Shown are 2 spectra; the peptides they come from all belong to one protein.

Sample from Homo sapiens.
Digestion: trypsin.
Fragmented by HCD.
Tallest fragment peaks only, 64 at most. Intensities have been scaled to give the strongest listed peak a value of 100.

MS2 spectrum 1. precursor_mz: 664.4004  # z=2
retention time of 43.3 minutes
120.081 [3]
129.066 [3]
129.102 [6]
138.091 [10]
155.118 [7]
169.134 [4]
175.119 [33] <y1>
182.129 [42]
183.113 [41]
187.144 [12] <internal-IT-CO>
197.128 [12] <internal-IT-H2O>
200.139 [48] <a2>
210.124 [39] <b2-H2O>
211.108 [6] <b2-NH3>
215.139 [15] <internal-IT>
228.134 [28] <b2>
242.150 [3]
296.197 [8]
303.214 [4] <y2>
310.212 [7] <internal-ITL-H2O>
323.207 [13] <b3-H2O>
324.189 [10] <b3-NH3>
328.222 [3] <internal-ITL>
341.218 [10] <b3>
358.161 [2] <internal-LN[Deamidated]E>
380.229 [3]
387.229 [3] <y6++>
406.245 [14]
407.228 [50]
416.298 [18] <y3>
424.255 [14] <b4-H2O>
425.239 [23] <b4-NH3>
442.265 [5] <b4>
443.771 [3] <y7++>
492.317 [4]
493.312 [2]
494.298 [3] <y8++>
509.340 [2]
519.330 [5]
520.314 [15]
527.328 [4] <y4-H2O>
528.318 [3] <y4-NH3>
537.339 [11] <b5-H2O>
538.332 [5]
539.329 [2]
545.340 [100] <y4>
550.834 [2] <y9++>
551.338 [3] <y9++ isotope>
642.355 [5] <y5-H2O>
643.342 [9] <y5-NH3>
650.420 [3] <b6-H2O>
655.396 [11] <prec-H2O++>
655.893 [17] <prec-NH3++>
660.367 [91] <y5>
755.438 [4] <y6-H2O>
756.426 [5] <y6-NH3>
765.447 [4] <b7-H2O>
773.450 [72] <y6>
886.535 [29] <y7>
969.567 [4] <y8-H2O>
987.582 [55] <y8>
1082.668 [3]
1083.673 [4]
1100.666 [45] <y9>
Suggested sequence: QVITLLN[Deamidated]ELKR
How sure: near certain, 99%

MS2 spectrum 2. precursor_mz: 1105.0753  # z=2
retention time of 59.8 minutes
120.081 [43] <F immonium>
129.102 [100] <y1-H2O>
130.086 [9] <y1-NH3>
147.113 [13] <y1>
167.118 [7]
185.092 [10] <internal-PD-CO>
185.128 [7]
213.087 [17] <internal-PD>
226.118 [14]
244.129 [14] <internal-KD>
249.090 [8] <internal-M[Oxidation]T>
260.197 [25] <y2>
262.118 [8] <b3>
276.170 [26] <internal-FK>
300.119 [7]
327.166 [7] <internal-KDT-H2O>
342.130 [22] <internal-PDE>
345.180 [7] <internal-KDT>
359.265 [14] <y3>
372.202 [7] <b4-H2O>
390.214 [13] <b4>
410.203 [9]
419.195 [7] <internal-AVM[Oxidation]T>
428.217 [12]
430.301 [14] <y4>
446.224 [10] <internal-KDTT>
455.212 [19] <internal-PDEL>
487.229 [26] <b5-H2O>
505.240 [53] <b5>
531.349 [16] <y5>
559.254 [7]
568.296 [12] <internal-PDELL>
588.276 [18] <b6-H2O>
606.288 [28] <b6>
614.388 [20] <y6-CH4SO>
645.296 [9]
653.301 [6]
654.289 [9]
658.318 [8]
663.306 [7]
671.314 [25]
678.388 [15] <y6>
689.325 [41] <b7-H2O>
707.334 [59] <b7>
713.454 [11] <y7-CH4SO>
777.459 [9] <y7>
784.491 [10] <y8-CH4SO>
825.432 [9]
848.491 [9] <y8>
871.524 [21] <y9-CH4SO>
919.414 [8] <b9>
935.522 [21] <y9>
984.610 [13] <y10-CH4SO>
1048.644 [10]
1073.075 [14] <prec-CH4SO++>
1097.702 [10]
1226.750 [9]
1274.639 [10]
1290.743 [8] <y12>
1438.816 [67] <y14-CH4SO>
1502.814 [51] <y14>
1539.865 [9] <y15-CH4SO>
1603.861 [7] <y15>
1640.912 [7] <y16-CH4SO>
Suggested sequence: GGFKDTTPDELLSAVM[Oxidation]TAVLK
How sure: near certain, 99%

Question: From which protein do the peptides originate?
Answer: 3-ketoacyl-CoA thiolase, peroxisomal (ACAA1, P09110).

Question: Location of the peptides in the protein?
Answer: GGFKDTTPDELLSAVMTAVLK (54-74), QVITLLNELKR (386-396).

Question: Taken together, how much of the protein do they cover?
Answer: Covered residues: 32/424 (8%).